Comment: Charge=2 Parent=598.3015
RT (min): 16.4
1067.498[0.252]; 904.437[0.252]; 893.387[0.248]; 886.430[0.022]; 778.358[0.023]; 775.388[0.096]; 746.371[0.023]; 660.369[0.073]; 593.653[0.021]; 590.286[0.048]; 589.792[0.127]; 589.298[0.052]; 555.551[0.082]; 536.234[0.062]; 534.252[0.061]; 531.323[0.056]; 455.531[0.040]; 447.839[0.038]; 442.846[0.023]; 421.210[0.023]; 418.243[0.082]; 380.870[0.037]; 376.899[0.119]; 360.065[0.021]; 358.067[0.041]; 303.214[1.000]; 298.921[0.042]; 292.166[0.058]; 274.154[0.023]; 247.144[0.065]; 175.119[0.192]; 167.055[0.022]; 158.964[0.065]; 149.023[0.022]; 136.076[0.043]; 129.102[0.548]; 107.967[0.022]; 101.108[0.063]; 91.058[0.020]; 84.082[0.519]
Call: KYEDEIN(deam)KR
Certainty: 99%
Mods: deamidation on N7; Formula: C51H82N14O19; Theoretical neutral mass: 1194.5881 Da; Precursor error: +0.3 ppm; Matched intensity: 72%; Bonds covered: 8 of 8; Observed mass: 1194.588 Da; Order not fixed by the main ion series: none
Fragment matches: 84.082 is imm. K-NH3; 101.108 is a1; 136.076 is imm. Y; 175.119 is y1; 274.154 is b2-H2O; 292.166 is b2; 303.214 is y2; 418.243 is y3; 421.210 is b3; 531.323 is y4; 534.252 is y8(2+); 536.234 is b4; 589.298 is precursor-H2O(2+); 589.792 is precursor-NH3(2+); 660.369 is y5; 775.388 is y6; 778.358 is b6; 886.430 is y7-H2O; 893.387 is b7; 904.437 is y7; 1067.498 is y8

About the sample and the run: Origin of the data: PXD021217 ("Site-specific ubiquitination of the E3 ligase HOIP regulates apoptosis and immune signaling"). The biological material was derived from Homo sapiens. Conditions of this sample: strain: HEK293T; material: cells; extract: GST-linear TUBE pulldown, in-gel tryptic digest. Proteolysis was carried out with trypsin. Precursors were fragmented using HCD; instrument: Q Exactive.